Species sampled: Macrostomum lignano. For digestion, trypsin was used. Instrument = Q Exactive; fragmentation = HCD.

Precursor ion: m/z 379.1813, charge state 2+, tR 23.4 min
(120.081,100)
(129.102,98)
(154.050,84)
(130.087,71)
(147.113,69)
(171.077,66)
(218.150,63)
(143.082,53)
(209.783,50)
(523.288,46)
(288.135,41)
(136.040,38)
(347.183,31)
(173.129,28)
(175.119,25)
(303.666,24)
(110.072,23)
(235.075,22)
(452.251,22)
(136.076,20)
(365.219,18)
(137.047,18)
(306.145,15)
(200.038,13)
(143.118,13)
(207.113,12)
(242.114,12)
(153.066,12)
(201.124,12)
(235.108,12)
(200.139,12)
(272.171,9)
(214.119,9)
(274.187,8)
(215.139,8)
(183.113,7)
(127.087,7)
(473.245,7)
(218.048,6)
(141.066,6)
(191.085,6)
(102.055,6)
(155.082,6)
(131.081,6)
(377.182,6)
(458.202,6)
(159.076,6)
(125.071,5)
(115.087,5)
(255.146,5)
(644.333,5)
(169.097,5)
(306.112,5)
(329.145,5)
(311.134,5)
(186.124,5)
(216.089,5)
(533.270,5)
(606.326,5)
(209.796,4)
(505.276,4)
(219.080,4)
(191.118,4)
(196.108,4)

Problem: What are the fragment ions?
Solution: 147.113 [y1]; 218.150 [y2]; 365.219 [y3]; 452.251 [y4]; 523.288 [y5]; 235.075 [b2]; 306.112 [b3]; 129.102 [y1-H2O]; 130.087 [y1-NH3]; 200.139 [y2-H2O]; 201.124 [y2-NH3]; 505.276 [y5-H2O]; 606.326 [y6-CH4SO]; 171.077 [b2-CH4SO]; 242.114 [b3-CH4SO]; 329.145 [b4-CH4SO]; 347.183 [precursor-CH4SO 2+]; 288.135 [int ASF-H2O]; 306.145 [int ASF]; 377.182 [int ASFA]; 120.081 [imm. F]

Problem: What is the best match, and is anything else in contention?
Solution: {"SM(+15.99)ASFAK": 0.99}

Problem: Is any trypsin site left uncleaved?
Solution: There are none.

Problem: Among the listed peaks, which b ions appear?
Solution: b2 and b3.

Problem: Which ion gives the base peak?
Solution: You are looking at imm. F at m/z 120.081, which corresponds to the immonium ion of phenylalanine.